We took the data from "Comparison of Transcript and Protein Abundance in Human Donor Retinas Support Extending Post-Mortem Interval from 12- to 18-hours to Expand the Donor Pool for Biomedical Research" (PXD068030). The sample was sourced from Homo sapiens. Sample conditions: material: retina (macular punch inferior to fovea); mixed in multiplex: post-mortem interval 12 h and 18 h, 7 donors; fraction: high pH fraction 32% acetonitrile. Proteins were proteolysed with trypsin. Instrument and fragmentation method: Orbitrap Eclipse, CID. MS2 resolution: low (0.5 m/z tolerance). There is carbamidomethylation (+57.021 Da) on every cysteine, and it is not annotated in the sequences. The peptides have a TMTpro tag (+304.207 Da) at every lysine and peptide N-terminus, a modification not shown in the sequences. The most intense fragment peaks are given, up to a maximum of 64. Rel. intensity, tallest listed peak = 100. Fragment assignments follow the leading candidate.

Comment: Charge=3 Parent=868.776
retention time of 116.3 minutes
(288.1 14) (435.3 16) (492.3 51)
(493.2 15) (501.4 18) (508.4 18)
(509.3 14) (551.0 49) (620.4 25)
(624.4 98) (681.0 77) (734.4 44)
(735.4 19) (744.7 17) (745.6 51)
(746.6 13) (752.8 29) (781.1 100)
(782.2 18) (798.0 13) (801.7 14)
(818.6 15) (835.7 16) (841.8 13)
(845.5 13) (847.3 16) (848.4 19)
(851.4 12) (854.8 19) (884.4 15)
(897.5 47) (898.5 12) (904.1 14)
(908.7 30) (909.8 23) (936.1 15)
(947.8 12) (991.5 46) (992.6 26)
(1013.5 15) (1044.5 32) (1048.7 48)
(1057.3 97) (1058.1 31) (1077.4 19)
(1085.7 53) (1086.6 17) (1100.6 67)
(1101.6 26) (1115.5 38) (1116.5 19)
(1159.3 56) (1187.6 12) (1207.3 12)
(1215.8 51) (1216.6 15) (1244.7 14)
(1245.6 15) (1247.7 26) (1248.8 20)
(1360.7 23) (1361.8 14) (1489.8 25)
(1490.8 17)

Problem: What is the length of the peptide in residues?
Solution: It contains 19 residues.

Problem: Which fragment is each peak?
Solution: 288.1 y2+, 435.3 y3+, 492.3 y4+, 620.4 y5+, 734.4 y6+, 897.5 y7+, 1044.5 y8+, 1115.5 y9+, 1244.7 y10+, 752.8 y12++, 501.4 b6++, 1100.6 b7+, 551.0 b7++, 1247.7 b8+, 1360.7 b9+, 681.0 b9++, 1489.8 b10+, 745.6 b10++, 781.1 b11++, 854.8 b12++, 936.1 b13++, 1057.3 b15++, 1085.7 b16++, 1159.3 b17++, 1215.8 b18++, 845.5 b12-H2O++, 624.4 a3+, 493.2 y4+ M+1, 735.4 y6+ M+1, 898.5 y7+ M+1, 1101.6 b7+ M+1, 1116.5 y9+ M+1, 1248.8 b8+ M+1, 1361.8 b9+ M+1, 1490.8 b10+ M+1

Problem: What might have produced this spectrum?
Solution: SIFSDFVFLEAM[Oxidation]YNQGFIR
Confidence in the match: 99%

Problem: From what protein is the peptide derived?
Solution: NADH dehydrogenase [ubiquinone] 1 alpha subcomplex subunit 10, mitochondrial (NDUFA10, O95299), residues 162 to 180.